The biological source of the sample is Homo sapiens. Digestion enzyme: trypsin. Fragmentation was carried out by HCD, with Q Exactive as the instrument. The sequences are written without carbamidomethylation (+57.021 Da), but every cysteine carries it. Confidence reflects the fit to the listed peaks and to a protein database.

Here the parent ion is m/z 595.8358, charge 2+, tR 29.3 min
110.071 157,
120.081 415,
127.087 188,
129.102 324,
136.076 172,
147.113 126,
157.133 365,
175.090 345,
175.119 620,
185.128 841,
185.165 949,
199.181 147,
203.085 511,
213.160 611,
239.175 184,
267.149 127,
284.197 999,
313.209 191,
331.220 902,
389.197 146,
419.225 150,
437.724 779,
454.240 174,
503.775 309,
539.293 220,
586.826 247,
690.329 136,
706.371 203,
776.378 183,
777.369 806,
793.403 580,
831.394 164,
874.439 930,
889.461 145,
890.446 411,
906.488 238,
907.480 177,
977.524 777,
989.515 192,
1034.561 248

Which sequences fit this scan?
{"LAVISNFDRR": "99%"}

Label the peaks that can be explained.
175.119 [y1], 331.220 [y2], 907.480 [y7], 454.240 [y7^2], 503.775 [y8^2], 539.293 [y9^2], 185.128 [b2], 284.197 [b3], 313.209 [y2-H2O], 690.329 [y5-NH3], 776.378 [y6-H2O], 777.369 [y6-NH3], 889.461 [y7-H2O], 890.446 [y7-NH3], 989.515 [y8-NH3], 157.133 [a2], 586.826 [precursor-H2O^2], 185.165 [internal-VI-CO], 213.160 [internal-VI], 120.081 [immonium F]

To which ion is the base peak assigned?
That peak, m/z 284.197, is b3: the first 3 residues (LAV), charge 1+.

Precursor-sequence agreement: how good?
Expected m/z 595.8357; deviation +0.2 ppm.

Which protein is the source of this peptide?
Haloacid dehalogenase-like hydrolase domain-containing protein 3 (HDHD3, Q9BSH5), residues 131 to 140.